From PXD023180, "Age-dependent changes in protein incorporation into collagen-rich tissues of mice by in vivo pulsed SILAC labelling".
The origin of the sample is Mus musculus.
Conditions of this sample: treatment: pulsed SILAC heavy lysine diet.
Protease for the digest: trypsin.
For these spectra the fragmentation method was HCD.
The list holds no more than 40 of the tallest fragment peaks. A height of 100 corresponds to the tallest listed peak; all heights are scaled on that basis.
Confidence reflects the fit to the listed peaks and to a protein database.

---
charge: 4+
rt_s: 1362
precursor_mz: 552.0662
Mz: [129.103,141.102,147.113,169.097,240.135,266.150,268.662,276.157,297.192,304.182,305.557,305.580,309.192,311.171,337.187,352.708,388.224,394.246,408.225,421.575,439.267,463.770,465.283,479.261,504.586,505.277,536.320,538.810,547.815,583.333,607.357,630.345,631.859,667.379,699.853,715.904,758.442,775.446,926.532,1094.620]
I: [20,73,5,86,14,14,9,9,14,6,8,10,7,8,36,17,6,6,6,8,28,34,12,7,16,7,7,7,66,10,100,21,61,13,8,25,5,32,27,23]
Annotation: y1 147.113, y2 276.157, y5 630.345, y6 758.442, y8 926.532, y8++ 463.770, y10 1094.620, y10++ 547.815, y11++ 583.333, y12++ 631.859, y12+++ 421.575, y13++ 667.379, y14++ 715.904, b3 297.192, b5 439.267, b6 536.320, b6++ 268.662, b7 607.357, b7++ 304.182, b8++ 352.708, b9 775.446, b9++ 388.224, y1-H2O 129.103, y10-H2O++ 538.810, int PA-CO 141.102, int PA 169.097, int PAA 240.135, int PAP 266.150, int PAAA 311.171, int APAP 337.187, int PAKP 394.246, int PAAAP 408.225, int PAPAK 465.283, int PAAAPA 479.261, int PAPAPA 505.277
Proposed peptide: KPAAAPAPAPAPAPAPAKPKEEK, probability 99%
PTMs: none
Chemical formula: C101H165N27O28
Monoisotopic mass: 2204.2317 Da
Explained intensity: 94%
Bond coverage: 15 of 22
Protein match: Myosin light chain 1/3, skeletal muscle isoform (Myl1, P05977)